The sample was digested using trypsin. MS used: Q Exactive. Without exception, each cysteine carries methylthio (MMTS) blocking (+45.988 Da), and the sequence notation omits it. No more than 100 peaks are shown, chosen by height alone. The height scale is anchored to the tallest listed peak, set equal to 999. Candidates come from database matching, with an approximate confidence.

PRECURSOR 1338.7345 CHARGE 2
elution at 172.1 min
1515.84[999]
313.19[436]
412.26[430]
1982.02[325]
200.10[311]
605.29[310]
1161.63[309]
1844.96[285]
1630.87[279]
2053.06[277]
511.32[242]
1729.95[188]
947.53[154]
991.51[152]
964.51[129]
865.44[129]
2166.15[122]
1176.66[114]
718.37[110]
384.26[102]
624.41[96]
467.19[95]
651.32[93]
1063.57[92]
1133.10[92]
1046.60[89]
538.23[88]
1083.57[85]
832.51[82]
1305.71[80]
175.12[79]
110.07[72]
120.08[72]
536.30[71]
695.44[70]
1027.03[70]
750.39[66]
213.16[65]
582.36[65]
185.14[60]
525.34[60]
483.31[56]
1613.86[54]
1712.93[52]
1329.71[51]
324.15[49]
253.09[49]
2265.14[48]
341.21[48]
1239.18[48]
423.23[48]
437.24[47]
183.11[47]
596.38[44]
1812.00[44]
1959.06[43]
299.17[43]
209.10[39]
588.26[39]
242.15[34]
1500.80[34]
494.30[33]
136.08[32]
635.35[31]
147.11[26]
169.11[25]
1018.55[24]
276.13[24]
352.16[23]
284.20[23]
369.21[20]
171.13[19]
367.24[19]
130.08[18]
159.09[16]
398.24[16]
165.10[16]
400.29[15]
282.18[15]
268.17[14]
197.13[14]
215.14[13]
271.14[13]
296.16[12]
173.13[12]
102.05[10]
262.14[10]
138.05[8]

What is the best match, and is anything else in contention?
AQLVVIAHDVDPIELVVFLPALCR
Match confidence: very strong

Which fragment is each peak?
1515.84 y_13; 313.19 b_3; 412.26 b_4; 1982.02 y_17; 200.10 b_2; 605.29 y_5; 1161.63 b_11; 1844.96 y_16; 1630.87 y_14; 2053.06 y_18; 511.32 b_5; 1729.95 y_15; 947.53 b_9; 991.51 y_17²⁺; 964.51 y_8; 865.44 y_7; 2166.15 y_19; 1176.66 y_10; 718.37 y_6; 384.26 a_4; 624.41 b_6; 467.19 HDVD internal; 1063.57 y_9; 1133.10 y_20²⁺; 1046.60 b_10; 1083.57 y_19²⁺; 832.51 b_8; 1305.71 y_11; 175.12 y_1; 110.07 imm H; 120.08 imm F; 695.44 b_7; 1027.03 y_18²⁺; 213.16 LV internal; 1329.71 precursor-H2O²⁺; 253.09 HD internal; 1239.18 y_22²⁺; 209.10 AH internal; 588.26 y_5-NH3; 242.15 QL internal; 1500.80 b_14; 494.30 b_5-NH3; 352.16 HDV internal; 284.20 VIA internal; 282.18 LPA internal; 296.16 b_3-NH3

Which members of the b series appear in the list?
b2, b3, b4, b5, b6, b7, b8, b9, b10, b11 and b14.

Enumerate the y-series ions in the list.
y1, y5, y6, y7, y8, y9, y10, y11, y13, y14, y15, y16, y17, y18, y19, y20 and y22.

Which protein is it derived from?
Large ribosomal subunit protein eL8 (RPL7A, P32429), residues 152 to 175.